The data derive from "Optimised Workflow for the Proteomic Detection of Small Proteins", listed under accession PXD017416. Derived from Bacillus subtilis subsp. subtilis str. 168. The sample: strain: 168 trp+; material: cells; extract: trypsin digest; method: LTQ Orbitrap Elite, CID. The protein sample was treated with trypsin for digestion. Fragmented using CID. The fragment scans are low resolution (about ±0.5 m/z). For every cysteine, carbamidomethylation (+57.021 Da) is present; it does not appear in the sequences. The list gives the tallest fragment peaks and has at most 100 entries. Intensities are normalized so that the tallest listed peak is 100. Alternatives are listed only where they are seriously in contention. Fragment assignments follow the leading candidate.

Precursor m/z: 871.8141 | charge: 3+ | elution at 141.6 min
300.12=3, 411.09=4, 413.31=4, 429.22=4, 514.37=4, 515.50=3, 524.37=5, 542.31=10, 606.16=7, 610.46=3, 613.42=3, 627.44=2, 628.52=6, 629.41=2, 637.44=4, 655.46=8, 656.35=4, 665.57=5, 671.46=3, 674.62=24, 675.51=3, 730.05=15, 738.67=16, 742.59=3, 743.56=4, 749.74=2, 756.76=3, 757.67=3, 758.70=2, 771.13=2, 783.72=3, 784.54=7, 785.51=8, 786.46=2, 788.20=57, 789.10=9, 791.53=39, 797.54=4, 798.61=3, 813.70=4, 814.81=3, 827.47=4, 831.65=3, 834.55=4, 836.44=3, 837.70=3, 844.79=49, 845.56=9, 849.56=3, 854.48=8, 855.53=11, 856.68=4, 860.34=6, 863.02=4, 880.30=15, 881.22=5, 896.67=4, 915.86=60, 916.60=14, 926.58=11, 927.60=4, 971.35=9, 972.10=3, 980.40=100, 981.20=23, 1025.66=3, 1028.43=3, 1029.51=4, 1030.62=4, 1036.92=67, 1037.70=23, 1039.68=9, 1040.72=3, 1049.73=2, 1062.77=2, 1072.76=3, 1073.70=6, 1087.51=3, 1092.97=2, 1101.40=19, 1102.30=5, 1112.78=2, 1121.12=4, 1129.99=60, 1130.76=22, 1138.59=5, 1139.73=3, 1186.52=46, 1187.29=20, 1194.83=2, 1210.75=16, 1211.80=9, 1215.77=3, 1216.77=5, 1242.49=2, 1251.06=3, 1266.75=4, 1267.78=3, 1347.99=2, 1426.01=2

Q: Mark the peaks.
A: y6 (628.52) | y7 (743.56) | y11 (1210.75) | y12^2+ (674.62) | y13^2+ (738.67) | y14^2+ (788.20) | y15^2+ (844.79) | y16^2+ (880.30) | y17^2+ (915.86) | y18^2+ (980.40) | y19^2+ (1036.92) | y20^2+ (1101.40) | y21^2+ (1129.99) | y22^2+ (1186.52) | y22^3+ (791.53) | b4 (413.31) | b5 (542.31) | b6 (655.46) | b7 (784.54) | b8 (855.53) | b9 (926.58) | b10 (1039.68) | b11 (1138.59) | b12 (1266.75) | y8-H2O (854.48) | y18-H2O^2+ (971.35) | b5-H2O (524.37) | b6-H2O (637.44) | y22-H2O^3+ or y22-NH3^3+ (785.51) | y6 isotope (629.41) | b6 isotope (656.35) | b8 isotope (856.68) | b9 isotope (927.60) | b10 isotope (1040.72) | b11 isotope (1139.73) | y11 isotope (1211.80) | b12 isotope (1267.78)

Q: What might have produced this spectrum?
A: IELGEIEAALVQHPQLEDAAVIVR
Posterior probability: 99%
Runners-up: nothing close